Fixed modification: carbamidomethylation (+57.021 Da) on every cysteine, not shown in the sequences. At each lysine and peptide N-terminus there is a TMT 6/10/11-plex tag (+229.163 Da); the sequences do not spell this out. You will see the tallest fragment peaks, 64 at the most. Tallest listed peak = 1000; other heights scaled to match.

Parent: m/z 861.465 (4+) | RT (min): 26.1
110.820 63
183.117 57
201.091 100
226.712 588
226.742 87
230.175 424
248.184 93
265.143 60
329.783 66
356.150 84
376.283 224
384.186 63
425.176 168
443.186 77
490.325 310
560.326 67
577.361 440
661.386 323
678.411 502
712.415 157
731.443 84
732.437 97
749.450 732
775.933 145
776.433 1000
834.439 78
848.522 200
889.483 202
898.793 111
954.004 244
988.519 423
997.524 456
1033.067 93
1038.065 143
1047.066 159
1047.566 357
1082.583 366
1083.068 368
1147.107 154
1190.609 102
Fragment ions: y1 +K (376.283) | y2 +N (490.325) | y3 +S (577.361) | y4 +T (678.411) | y5 +A (749.450) | y6 +V (848.522) | b7 2+ (661.386) | b9 2+ +TE (776.433) | b11 2+ +PE (889.483) | b12 2+ +E (954.004) | b13 2+ +S (997.524) | b14 2+ +V (1047.066) | b15 2+ +A (1082.583) | b16 2+ +E (1147.107) | b17 2+ +S (1190.609) | y5-H2O (731.443) | b13-H2O 2+ (988.519) | b14-H2O 2+ (1038.065) | internal-AE (201.091) | internal-EPE (356.150) | internal-PEES (443.186) | whole tag (230.175) | b14 2+ 13C (1047.566) | b15 2+ 13C (1083.068)
Top hit: EFESELKTEPEESVAESSQVATSNK
Confidence in the match: firm
Elemental formula: C139[13C]12H243N32[15N]3O55
Explained intensity: 79%
Backbone bonds with an ion: 15 of 24
Order taken from the database: E1-K7, T8-E9, P10-E11, S18-Q19

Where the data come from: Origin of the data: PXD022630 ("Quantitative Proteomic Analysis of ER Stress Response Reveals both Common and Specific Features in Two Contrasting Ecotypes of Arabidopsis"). Sample from Arabidopsis thaliana. Sample details: material: whole seedlings. Enzymatic digestion was performed using trypsin. Tandem mass spectra were obtained on Q Exactive by means of HCD fragmentation.